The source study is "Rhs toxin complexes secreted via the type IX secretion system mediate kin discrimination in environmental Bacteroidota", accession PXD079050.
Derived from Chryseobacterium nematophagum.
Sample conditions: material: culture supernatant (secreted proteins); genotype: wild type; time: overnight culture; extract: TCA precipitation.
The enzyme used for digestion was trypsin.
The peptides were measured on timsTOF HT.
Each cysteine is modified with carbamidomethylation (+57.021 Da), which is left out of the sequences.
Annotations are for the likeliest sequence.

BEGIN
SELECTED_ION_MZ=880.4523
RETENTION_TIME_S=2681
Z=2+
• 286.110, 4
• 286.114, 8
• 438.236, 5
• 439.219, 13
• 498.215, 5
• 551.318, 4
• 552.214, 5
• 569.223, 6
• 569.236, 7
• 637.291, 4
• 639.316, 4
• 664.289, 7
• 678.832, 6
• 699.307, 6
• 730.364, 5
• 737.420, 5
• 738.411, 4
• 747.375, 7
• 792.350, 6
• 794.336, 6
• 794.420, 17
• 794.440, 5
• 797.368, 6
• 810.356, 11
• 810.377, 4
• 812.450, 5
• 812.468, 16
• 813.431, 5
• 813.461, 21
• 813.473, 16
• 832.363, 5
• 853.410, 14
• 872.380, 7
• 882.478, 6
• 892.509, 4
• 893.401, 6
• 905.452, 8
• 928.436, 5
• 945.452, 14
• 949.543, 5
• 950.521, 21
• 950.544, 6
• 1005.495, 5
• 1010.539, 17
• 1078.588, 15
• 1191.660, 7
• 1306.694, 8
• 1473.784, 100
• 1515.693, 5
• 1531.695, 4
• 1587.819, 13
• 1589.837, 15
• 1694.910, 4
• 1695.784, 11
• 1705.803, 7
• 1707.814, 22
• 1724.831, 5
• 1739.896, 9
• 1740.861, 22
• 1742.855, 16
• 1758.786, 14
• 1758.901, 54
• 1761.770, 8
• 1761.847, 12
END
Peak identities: y3 +YQ(+0.98)K = 439.219, y6 +ELI = 794.420, y8 +GV = 950.521, y9 +Q = 1078.588, y10 +L = 1191.660, y11 +D = 1306.694, b3 +NGN = 286.114, b6 +PAD = 569.236, b8 +LQ = 810.377, b6-NH3 = 552.214, b8-H2O = 792.350
Putative peptide: NGNPADLQGVELIYQ(+0.98)K
Est. probability: 0.40
Alternative assignments: NGNPADLQ(+0.98)GVELIYQK [0.35]
The fragments leave the site open.